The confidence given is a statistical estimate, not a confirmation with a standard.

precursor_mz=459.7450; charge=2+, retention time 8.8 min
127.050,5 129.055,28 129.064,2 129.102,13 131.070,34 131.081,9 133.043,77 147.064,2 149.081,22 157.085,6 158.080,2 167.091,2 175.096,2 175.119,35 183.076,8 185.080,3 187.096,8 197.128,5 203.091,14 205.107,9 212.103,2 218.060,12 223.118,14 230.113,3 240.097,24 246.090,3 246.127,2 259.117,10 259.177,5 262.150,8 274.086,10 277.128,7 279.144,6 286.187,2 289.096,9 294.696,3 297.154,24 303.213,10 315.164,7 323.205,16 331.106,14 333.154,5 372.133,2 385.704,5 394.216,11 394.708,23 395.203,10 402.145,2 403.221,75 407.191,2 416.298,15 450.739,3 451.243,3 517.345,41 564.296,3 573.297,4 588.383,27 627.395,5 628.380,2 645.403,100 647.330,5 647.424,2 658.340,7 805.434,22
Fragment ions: {"175.119": "y1", "303.213": "y2", "416.298": "y3", "517.345": "y4", "259.177": "y4 2+", "588.383": "y5", "294.696": "y5 2+", "645.403": "y6", "323.205": "y6 2+", "805.434": "y7", "403.221": "y7 2+", "274.086": "b2", "331.106": "b3", "402.145": "b4", "286.187": "y2-NH3", "627.395": "y6-H2O", "628.380": "y6-NH3", "394.216": "y7-H2O 2+", "394.708": "y7-NH3 2+", "246.090": "a2", "450.739": "precursor-H2O 2+", "129.064": "int. GA", "212.103": "int. GAT-H2O", "218.060": "int. C[Carbamidomethyl]G", "230.113": "int. GAT", "289.096": "int. C[Carbamidomethyl]GA", "133.043": "immonium C(cam)", "451.243": "precursor-H2O 2+ iso1"}
Sequence: [Acetyl]-AC[Carbamidomethyl]GATLKR [almost certain]
Chemical formula: C37H67N13O12S; Share of listed intensity explained: 62%; Cleavages seen: 7 of 7; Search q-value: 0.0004; Order not fixed by the main ion series: none

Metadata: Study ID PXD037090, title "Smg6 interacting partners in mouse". The analysed material came from Mus musculus. Digested with trypsin. The instrument was LTQ Orbitrap Elite, and the fragmentation method was HCD.